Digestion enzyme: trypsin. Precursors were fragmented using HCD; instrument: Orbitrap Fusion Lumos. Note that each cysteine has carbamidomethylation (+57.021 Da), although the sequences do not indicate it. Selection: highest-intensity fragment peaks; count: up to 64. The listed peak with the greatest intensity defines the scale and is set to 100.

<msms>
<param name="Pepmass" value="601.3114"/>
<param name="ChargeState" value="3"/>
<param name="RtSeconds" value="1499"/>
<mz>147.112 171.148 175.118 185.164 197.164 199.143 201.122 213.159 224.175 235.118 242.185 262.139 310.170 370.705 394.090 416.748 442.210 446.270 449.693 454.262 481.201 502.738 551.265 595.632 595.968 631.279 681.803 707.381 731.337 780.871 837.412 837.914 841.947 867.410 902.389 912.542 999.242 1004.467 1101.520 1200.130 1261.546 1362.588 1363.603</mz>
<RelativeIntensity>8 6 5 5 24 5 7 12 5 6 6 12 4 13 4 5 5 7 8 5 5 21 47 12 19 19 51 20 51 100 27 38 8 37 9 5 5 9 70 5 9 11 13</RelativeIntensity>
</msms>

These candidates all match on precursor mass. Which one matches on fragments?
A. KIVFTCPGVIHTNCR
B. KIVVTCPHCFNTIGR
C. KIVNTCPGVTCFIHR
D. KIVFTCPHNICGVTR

It is B, KIVVTCPHCFNTIGR. Per candidate, the matched b and y ions number 5 for A, 16 for B, 5 for C and 5 for D.

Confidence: very strong
Fragment annotation:
internal VV-CO	171.148
y1	175.118
internal IV-CO	185.164
internal VV	199.143
internal VT	201.122
internal IV	213.159
b2-H2O	224.175
internal PH	235.118
b2	242.185
y4	446.270
y8++	502.738
y9++	551.265
precursor-NH3+++	595.632
precursor-NH3+++ 13C	595.968
y10++	631.279
y11++	681.803
y6	707.381
y12++	731.337
y13++	780.871
y14++	837.412
y14++ 13C	837.914
y7	867.410
y8	1004.467
y9	1101.520
y10	1261.546
y11	1362.588
y11 13C	1363.603